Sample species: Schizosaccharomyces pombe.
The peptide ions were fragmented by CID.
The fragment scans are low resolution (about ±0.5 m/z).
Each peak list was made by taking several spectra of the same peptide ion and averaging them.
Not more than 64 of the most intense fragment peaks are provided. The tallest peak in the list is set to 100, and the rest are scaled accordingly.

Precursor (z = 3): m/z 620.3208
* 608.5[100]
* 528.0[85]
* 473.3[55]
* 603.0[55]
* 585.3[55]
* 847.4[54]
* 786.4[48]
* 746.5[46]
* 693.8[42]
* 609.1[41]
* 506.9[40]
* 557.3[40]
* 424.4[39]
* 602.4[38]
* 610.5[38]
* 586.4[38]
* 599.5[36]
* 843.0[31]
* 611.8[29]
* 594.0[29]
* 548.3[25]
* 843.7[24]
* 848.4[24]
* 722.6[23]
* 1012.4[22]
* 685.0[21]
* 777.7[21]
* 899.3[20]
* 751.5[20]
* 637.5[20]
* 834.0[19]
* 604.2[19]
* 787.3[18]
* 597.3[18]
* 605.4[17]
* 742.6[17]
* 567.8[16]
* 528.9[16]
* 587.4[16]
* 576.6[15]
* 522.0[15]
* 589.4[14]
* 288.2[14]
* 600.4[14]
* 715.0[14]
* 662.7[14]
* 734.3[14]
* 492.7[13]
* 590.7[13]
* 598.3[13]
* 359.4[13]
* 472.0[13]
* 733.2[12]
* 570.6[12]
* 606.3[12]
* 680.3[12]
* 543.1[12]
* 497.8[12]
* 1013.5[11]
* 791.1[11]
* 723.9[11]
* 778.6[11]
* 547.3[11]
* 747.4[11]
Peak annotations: 288.2 = y2, 359.4 = y3, 473.3 = y4, 746.5 = y6, 847.4 = y7, 424.4 = y7++, 899.3 = b8, 1012.4 = b9, 506.9 = b9++, 557.3 = b10++, 637.5 = b11++, 693.8 = b12++, 843.0 = b15++, 786.4 = b7 or b14++, 747.4 = y6 isotope, 848.4 = y7 isotope, 1013.5 = b9 isotope
Top hit: FLHSEGDLLTC[Carbamidomethyl]LNALR [0.99]
Modified residues: carbamidomethylation on C11; Elemental formula: C81H131N23O25S; Theoretical neutral mass: 1857.9407 Da; Backbone bonds with an ion: 8 of 15; Organism: Schizosaccharomyces pombe